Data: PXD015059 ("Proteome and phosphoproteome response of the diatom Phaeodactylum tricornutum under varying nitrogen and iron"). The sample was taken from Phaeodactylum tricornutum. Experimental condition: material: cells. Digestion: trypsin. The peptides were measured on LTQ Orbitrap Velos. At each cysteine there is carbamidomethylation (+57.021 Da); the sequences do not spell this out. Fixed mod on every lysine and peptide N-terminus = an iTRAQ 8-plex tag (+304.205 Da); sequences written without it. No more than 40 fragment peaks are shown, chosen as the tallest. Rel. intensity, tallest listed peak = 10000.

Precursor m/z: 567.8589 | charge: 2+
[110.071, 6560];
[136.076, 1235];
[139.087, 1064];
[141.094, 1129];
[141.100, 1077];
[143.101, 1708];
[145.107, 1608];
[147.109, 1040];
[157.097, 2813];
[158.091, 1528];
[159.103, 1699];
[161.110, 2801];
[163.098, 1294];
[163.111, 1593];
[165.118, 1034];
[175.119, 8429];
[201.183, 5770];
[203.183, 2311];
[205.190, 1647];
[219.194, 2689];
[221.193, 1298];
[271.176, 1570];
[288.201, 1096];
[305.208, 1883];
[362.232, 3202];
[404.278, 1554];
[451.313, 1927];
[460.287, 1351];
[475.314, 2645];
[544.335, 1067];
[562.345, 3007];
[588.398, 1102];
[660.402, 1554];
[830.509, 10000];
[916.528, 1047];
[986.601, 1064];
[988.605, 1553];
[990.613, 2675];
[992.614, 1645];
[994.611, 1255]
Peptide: GLSITALR (0.99)
Calculated mass: 1133.7075 Da
Mass error: -3.8 ppm
Bonds covered: 6 of 7
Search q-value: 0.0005
Source protein: glutamate--tRNA ligase (GluRS_1, B7FQ83)
Observed mass: 1133.703 Da
Ions assigned: 158.09: y1-NH3; 175.12: y1; 271.18: y2-NH3; 288.20: y2; 362.23: b1; 460.29: y4; 475.31: b2; 544.34: b3-H2O; 562.35: b3; 660.40: y6